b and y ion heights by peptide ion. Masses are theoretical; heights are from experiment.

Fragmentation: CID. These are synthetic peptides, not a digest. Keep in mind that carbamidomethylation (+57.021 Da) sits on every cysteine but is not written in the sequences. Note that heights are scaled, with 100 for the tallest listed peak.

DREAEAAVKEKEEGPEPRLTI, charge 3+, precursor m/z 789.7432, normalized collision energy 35
233.150	1	y2+
272.135	2	b2+
300.197	1	y5++
301.132	1	b5++
336.651	1	b6++
346.234	1	y3+
372.170	1	b7++
401.178	2	b3+
413.245	1	y7++
472.215	3	b4+
502.335	1	y4+
506.277	1	y9++
550.273	16	b10++
599.388	85	y5+
601.258	15	b5+
614.320	26	b11++
634.846	15	y11++
672.295	10	b6+
678.841	13	b12++
699.367	10	y12++
728.430	4	y6+
743.332	71	b7+
743.363	71	b13++
763.415	15	y13++
771.873	33	b14++
812.949	2	y14++
820.400	3	b15++
825.483	38	y7+
842.400	47	b8+
848.467	2	y15++
882.504	71	y8+
883.986	29	y16++
884.921	100	b16++
933.447	1	b17++
948.507	1	y17++
970.495	23	b9+
984.026	6	y18++
1011.498	38	b18++
1011.547	38	y9+
1048.547	7	y19++
1068.040	1	b19++
1099.538	11	b10+
1118.564	1	b20++
1126.598	1	y20++
1140.589	36	y10+
1227.633	1	b11+
1268.684	10	y11+
1356.675	1	b12+
1397.727	6	y12+
1485.718	1	b13+
1525.822	2	y13+
1542.740	1	b14+
1624.891	1	y14+
1639.792	1	b15+
1695.928	1	y15+

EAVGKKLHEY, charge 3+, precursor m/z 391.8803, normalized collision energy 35
182.081	20	y1+
201.087	3	b2+
281.137	2	y4++
300.155	1	b3+
311.124	10	y2+
345.184	1	y5++
357.177	1	b4+
409.232	2	y6++
432.259	17	b8++
437.743	51	y7++
448.183	2	y3+
485.272	1	b5+
487.277	26	y8++
496.780	100	b9++
522.795	5	y9++
561.267	3	y4+
613.367	1	b6+
689.362	1	y5+
874.478	1	y7+

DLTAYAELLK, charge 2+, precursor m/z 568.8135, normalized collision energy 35
229.118	27	b2+
260.197	5	y2+
287.184	1	y5++
330.166	23	b3+
368.716	1	y6++
373.281	7	y3+
401.203	14	b4+
404.234	1	y7++
454.758	30	y8++
502.324	18	y4+
511.300	2	y9++
564.266	1	b5+
573.361	15	y5+
635.304	10	b6+
736.424	80	y6+
764.346	5	b7+
807.461	56	y7+
877.430	7	b8+
908.509	100	y8+
990.514	19	b9+
1021.593	1	y9+

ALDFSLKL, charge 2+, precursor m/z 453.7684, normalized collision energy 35
132.102	5	y1+
185.128	27	b2+
260.197	11	y2+
300.155	14	b3+
361.708	1	y6++
373.281	5	y3+
388.221	26	b7++
418.250	1	y7++
447.224	2	b4+
460.313	7	y4+
534.256	4	b5+
607.381	18	y5+
647.340	24	b6+
722.408	100	y6+
775.435	41	b7+
835.492	1	y7+

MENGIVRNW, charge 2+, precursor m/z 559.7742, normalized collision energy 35
205.097	20	y1+
261.090	31	b2+
319.140	14	y2+
344.200	1	y5++
375.133	12	b3+
432.155	10	b4+
457.729	17	b8++
475.241	74	y3+
494.254	11	y8++
545.239	34	b5+
574.310	100	y4+
644.307	13	b6+
687.394	15	y5+
744.415	25	y6+
800.408	28	b7+
858.458	63	y7+
914.451	21	b8+
987.501	5	y8+

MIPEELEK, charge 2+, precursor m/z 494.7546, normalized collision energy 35
147.113	1	y1+
245.132	25	b2+
276.155	1	y2+
324.166	1	y5++
342.185	1	b3+
372.692	40	y6++
389.239	1	y3+
429.234	1	y7++
471.227	1	b4+
518.282	1	y4+
600.270	1	b5+
647.325	1	y5+
713.354	4	b6+
744.377	100	y6+
842.396	1	b7+
857.461	1	y7+

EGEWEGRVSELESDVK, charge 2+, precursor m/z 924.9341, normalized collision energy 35
316.114	3	b3+
361.208	2	y3+
448.240	18	y4+
472.217	1	b8++
502.193	1	b4+
503.259	1	y9++
577.283	7	y5+
580.254	1	b10++
581.309	1	y10++
609.820	7	y11++
631.236	6	b5+
636.796	4	b11++
674.341	2	y12++
688.257	1	b6+
690.367	17	y6+
701.318	4	b12++
744.834	2	b13++
767.381	40	y13++
802.347	11	b14++
819.409	8	y7+
831.902	7	y14++
844.358	15	b7+
851.881	9	b15++
860.413	64	y15++
906.441	52	y8+
943.427	10	b8+
1005.510	10	y9+
1030.459	12	b9+
1159.501	35	b10+
1161.611	3	y10+
1218.632	19	y11+
1272.585	22	b11+
1347.675	3	y12+
1401.628	38	b12+
1488.660	7	b13+
1533.754	2	y13+
1603.687	100	b14+
1662.797	1	y14+
1702.755	24	b15+
1719.818	1	y15+